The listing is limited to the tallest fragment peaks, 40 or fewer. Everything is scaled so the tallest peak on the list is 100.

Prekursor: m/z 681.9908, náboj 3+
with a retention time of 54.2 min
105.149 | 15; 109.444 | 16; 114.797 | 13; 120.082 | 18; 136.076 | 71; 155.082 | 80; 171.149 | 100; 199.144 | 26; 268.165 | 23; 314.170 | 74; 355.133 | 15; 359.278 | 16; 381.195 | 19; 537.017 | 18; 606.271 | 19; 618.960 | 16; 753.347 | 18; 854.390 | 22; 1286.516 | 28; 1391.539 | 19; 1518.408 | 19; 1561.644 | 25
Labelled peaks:
  606.271 y5
  753.347 y6 +F
  854.390 y7 +T
  199.144 b2 +VV
  314.170 b3 +D
  171.149 a2
  155.082 internal-PG
  268.165 internal-LPG
  120.082 imm F
  136.076 imm Y
Ranking:
1. VVDLPGIYAM(ox)DTFSNEEK, probability 85%
2. something unlisted, probability 15%
Precursor mass error: -0.1 ppm
Backbone bonds with an ion: 5 of 17
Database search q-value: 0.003
Neutral mass: 2042.951 Da
Order not fixed by the main ion series: L4-D11, S14-K18

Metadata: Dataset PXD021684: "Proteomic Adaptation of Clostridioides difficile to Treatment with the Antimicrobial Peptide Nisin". Taxon: Clostridioides difficile 630. The sample: strain: 630Δerm; genotype: wild type; material: cells; medium: brain heart infusion; treatment: none (control, before nisin); time: 0 min; extract: membrane fraction; method: Q Exactive, top10 DDA. Protease for the digest: trypsin. Fragmentation type: HCD.